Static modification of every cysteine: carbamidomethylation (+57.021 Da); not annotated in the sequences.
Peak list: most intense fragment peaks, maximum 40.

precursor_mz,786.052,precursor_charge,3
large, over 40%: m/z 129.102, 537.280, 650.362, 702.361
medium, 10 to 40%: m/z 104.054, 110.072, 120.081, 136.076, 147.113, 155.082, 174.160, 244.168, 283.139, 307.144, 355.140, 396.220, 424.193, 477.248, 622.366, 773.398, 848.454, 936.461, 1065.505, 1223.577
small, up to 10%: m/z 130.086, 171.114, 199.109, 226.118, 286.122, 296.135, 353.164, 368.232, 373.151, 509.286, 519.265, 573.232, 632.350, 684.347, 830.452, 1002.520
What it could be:
  SAHGALIPTPGMSAEYAPQGICK | 0.99
Elemental formula: C102H162N28O32S2 | Monoisotopic mass: 2355.1351 Da | Matched intensity: 86% | Backbone bonds with an ion: 13 of 22 | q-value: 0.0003 | From protein: BCL11 transcription factor A (Bcl11a, A0A8I6ATN1) | Protein positions: 142-164 | Protein's organism: Rattus norvegicus | Order not shown by the fragments: S1-H3, G4-A5, P8-T9, P10-M12, S13-A14, P18-Q19, G20-I21
Identified fragments: 702.36 -> y6, 650.36 -> b7, 537.28 -> b6, 129.10 -> y1-H2O, 307.14 -> y2, 773.40 -> y7, 136.08 -> imm(Y), 936.46 -> y8, 477.25 -> y4, 424.19 -> b5, 155.08 -> internal PG, 1065.51 -> y9, 110.07 -> imm(H), 147.11 -> y1, 848.45 -> b9, 1223.58 -> y11, 622.37 -> a7, 104.05 -> imm(M), 283.14 -> internal PQG, 130.09 -> y1-NH3, 296.14 -> b3, 226.12 -> internal PQ, 171.11 -> internal GI, 830.45 -> b9-H2O, 199.11 -> internal PT, 632.35 -> b7-H2O, 286.12 -> internal PGM, 573.23 -> internal PGMSAE, 519.27 -> b6-H2O, 509.29 -> a6

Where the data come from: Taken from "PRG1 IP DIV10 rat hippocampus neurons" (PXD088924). Origin (species): Rattus norvegicus. Sample details: material: primary hippocampal neurons, immunoprecipitate; time: 10 days in vitro. Digestion enzyme: trypsin. The data come from Q Exactive HF-X. Where isotope peaks gave a fragment's charge, it was converted to its singly charged m/z.